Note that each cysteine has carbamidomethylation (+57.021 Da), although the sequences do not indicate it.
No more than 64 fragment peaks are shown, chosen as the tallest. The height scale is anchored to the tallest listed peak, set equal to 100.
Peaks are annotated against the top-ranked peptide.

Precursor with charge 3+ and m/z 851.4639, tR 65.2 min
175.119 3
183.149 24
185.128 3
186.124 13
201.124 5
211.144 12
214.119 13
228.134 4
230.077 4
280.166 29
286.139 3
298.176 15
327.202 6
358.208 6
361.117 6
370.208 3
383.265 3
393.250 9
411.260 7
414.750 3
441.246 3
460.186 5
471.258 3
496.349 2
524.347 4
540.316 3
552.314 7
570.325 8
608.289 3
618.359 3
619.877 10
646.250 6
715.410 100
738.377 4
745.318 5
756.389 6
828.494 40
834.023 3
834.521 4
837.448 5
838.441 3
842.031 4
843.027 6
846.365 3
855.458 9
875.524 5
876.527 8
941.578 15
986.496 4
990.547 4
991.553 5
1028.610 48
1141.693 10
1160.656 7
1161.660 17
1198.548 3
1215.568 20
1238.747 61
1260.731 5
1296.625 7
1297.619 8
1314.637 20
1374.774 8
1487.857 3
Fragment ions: y(1)+ = 175.12, y(5)+ = 618.36, y(6)+ = 715.41, y(6)++ = 358.21, y(7)+ = 828.49, y(7)++ = 414.75, y(8)+ = 941.58, y(9)+ = 1028.61, y(10)+ = 1141.69, y(11)+ = 1238.75, y(11)++ = 619.88, b(2)+ = 185.13, b(4)+ = 370.21, b(5)+ = 471.26, b(6)+ = 570.33, b(8)+ = 756.39, b(9)+ = 855.46, b(10)+ = 986.50, b(12)+ = 1215.57, b(13)+ = 1314.64, y(3)-H2O++ = 186.12, b(6)-H2O+ = 552.31, b(8)-H2O+ = 738.38, b(9)-H2O+ = 837.45, b(12)-NH3+ = 1198.55, b(13)-H2O+ = 1296.63, b(13)-NH3+ = 1297.62, int PI-CO = 183.15, int TV = 201.12, int PI = 211.14, int ND = 230.08, int PIS-H2O = 280.17, int VGE = 286.14, int PIS = 298.18, int MND = 361.12, int PISI = 411.26, int VMND = 460.19, int PISIL = 524.35
Match: ALGQTVGEVMNDVPISILPTQTLR 0.99
Molecular formula: C111H190N30O36S | Monoisotopic mass: 2551.3680 Da | Explained intensity: 79% | Cleavages seen: 16 of 23 | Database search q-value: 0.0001 | Source protein: IMP dehydrogenase (guaB, Q55552) | Protein positions: 90-113 | Species: Synechocystis sp. | Neutral mass: 2551.370 Da

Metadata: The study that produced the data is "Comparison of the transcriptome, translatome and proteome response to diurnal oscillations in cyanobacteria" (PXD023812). Origin (species): Synechocystis sp. PCC 6803 substr. GT-I. Sample details: strain: PCC 6803 substrain GT-I; material: cells; medium: BG-11; setting: turbidostat photobioreactor, artificial day-night light regime, 7% CO2. Protease: trypsin. Setup: Q Exactive HF, HCD.